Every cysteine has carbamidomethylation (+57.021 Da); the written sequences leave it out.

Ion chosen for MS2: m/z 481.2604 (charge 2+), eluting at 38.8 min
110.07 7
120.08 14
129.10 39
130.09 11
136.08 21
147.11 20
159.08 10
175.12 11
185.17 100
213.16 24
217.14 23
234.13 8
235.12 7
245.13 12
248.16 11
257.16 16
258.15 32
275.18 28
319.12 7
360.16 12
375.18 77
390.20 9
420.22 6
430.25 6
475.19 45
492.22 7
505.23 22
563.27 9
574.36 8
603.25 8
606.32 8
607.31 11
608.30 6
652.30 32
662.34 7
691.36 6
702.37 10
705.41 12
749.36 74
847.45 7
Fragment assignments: 120.08 [imm F], 129.10 [y1-H2O], 130.09 [y1-NH3], 147.11 [y1], 185.17 [a2], 213.16 [b2], 217.14 [int(PF-CO)], 245.13 [int(PF)], 257.16 [y2-H2O], 258.15 [y2-NH3], 275.18 [y2], 360.16 [int(PFD)], 375.18 [y6²⁺], 390.20 [y3], 475.19 [int(PFDD)], 505.23 [y4], 603.25 [int(PFDDQ)], 652.30 [y5], 749.36 [y6]
Hits:
* LVPFDDQK - very strong
PTMs: none; Calculated monoisotopic mass: 960.4916 Da; Matched intensity: 76%; Bonds covered: 6 of 7; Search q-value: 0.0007; Observed mass: 960.506 Da

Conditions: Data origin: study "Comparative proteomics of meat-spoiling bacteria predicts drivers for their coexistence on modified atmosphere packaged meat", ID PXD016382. Recorded for this sample: material: bacterial cells; medium: meat simulation medium; time: exponential growth phase. The protease used was trypsin. Fragmentation: HCD; instrument: Q Exactive HF-X.